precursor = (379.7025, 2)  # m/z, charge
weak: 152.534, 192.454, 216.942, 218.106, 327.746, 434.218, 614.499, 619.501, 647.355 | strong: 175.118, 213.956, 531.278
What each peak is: 175.118 -> y1 +R | 434.218 -> y3 +MQ | 531.278 -> y4 +P
First choice: AGVPMQR, probability 0.95
Elemental formula: C31H55N11O9S
Error: -0.1 ppm
Intensity explained: 33%
Cleavages seen: 3 of 6
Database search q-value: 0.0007
Precursor neutral mass: 757.390 Da
Residues whose order the peaks leave open: A1-V3, M5-Q6

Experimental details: This one is from Mycobacterium tuberculosis. Conditions of this sample: material: cells; medium: Middlebrook 7H9 with OADC; extract: whole-cell lysate, in-gel trypsin digest. Enzyme: trypsin. Instrument: Q Exactive.